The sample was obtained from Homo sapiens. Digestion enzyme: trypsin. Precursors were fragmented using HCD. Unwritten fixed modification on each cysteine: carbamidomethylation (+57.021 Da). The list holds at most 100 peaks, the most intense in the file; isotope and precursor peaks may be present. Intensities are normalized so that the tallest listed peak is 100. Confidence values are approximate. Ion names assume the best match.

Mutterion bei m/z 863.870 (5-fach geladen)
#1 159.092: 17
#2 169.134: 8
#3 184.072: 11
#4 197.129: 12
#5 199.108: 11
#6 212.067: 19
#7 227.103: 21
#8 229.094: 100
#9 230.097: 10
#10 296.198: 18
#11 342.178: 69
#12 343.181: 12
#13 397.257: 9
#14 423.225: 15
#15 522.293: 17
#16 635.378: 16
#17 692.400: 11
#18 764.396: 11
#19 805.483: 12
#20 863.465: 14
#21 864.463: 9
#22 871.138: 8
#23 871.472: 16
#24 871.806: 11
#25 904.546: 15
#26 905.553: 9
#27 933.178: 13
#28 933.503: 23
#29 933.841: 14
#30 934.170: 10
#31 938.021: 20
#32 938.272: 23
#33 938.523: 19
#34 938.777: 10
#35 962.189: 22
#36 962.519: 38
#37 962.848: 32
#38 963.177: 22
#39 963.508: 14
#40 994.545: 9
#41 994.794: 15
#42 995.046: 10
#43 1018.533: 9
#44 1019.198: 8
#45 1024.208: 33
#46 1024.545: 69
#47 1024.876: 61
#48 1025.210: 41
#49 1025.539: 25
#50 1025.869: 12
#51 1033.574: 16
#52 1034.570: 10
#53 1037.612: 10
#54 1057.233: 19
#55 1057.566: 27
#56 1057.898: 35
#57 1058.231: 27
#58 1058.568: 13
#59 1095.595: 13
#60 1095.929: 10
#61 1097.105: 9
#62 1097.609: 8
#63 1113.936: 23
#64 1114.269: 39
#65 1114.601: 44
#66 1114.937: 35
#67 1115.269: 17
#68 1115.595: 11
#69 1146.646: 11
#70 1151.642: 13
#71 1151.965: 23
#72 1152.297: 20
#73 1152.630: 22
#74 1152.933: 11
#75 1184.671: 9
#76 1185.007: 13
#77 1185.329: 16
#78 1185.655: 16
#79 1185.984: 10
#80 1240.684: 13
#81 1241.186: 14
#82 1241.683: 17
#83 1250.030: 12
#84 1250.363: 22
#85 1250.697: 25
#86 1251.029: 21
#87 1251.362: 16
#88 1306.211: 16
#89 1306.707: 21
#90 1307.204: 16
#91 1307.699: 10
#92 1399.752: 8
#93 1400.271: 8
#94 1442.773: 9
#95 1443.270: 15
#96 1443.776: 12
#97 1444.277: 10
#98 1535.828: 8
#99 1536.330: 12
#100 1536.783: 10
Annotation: 397.26 y3 +HLK; 1037.61 y9; 1097.11 y18++; 1240.68 y21++ +STV; 1306.21 y22++ +M; 871.14 y22+++; 933.18 y24+++ +SV; 1442.77 y25++ +S; 962.19 y25+++; 1535.83 y26++ +W; 1024.21 y26+++; 1057.23 y27+++ +V; 1113.94 y29+++ +GI; 1151.64 y30+++ +I; 1184.67 y31+++ +V; 1250.03 y33+++ +PV; 229.09 b2 +NN; 342.18 b3 +I; 764.40 b7; 1033.57 b10 +VIG; 1146.65 b11 +I; 212.07 b2-NH3; 169.13 internal-PV-CO; 197.13 internal-PV; 199.11 internal-PE-CO; 227.10 internal-PE; 296.20 internal-PVV; 423.23 internal-PEPV; 522.29 internal-PEPVV; 635.38 internal-PEPVVI; 159.09 Imm-W; 230.10 b2 isotope; 343.18 b3 isotope; 871.47 y22+++ isotope; 871.81 y22+++ 2nd isotope; 962.52 y25+++ isotope; 962.85 y25+++ 2nd isotope; 963.18 y25+++ 3rd isotope; 1024.55 y26+++ isotope; 1024.88 y26+++ 2nd isotope; 1025.21 y26+++ 3rd isotope; 1034.57 b10 isotope; 1057.57 y27+++ isotope; 1057.90 y27+++ 2nd isotope; 1058.23 y27+++ 3rd isotope; 1097.61 y18++ isotope; 1114.27 y29+++ isotope; 1114.60 y29+++ 2nd isotope; 1114.94 y29+++ 3rd isotope; 1185.01 y31+++ isotope; 1241.19 y21++ isotope; 1241.68 y21++ 2nd isotope; 1250.36 y33+++ isotope; 1250.70 y33+++ 2nd isotope; 1251.03 y33+++ 3rd isotope; 1306.71 y22++ isotope; 1307.20 y22++ 2nd isotope; 1307.70 y22++ 3rd isotope; 1443.27 y25++ isotope; 1443.78 y25++ 2nd isotope; 1444.28 y25++ 3rd isotope; 1536.33 y26++ isotope
Possible sequences:
1. NNIPEPVVIGIVWSSVMSTVEWNKKEELVAEQAIKHLK, 99%
Molecular formula: C196H316N50O57S
Share of listed intensity explained: 72%
Protein: eIF5-mimic protein 2 (BZW1, Q7L1Q6)
Location: 285-322